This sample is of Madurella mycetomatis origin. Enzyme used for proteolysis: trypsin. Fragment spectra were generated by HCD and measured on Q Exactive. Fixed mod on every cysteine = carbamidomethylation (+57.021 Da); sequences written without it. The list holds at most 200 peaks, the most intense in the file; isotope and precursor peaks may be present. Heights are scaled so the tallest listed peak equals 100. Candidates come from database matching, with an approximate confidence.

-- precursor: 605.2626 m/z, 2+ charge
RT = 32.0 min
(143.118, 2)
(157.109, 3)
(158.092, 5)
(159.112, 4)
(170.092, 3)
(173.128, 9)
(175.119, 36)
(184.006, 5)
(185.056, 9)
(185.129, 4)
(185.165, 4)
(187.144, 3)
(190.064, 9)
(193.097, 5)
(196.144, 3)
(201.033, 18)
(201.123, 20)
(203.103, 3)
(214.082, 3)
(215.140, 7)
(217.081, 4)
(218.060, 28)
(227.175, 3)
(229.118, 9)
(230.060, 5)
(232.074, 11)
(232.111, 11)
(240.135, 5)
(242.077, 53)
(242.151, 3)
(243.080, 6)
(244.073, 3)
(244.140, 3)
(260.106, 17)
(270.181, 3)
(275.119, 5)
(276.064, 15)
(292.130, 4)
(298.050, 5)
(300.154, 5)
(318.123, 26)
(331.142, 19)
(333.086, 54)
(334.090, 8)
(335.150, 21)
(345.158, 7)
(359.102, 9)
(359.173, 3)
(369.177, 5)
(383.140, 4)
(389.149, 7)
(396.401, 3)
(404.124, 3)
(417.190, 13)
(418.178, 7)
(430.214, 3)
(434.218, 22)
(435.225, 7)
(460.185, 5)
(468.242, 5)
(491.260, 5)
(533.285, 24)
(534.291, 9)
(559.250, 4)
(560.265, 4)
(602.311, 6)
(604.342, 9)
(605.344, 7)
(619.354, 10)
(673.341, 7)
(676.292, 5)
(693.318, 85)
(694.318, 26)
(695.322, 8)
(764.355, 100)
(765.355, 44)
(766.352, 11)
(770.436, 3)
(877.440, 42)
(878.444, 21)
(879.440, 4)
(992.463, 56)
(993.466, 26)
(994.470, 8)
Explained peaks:
175.119,y1
335.150,y2
434.218,y3
533.285,y4
693.318,y5
764.355,y6
877.440,y7
992.463,y8
218.060,b2
333.086,b3
157.109,y1-H2O
158.092,y1-NH3
318.123,y2-NH3
417.190,y3-NH3
676.292,y5-NH3
190.064,a2
185.129,internal LA
201.123,internal DL-CO
229.118,internal DL
232.074,internal AC
232.111,internal CV-CO
260.106,internal CV
276.064,internal CD
300.154,internal DLA
331.142,internal ACV
345.158,internal LAC
359.173,internal CVV
389.149,internal CDL
430.214,internal ACVV
460.185,internal CDLA
334.090,b3 M+1
435.225,y3 M+1
534.291,y4 M+1
694.318,y5 M+1
695.322,y5 M+2
765.355,y6 M+1
766.352,y6 M+2
878.444,y7 M+1
993.466,y8 M+1
994.470,y8 M+2
Sequence: GCDLACVVCR
Estimated probability: 99%
Modified residues: only the fixed ones | Chemical formula: C46H80N16O16S3 | Protein's organism: Madurella mycetomatis | Measured neutral mass: 1208.511 Da | Order not fixed by the main ion series: G1-C2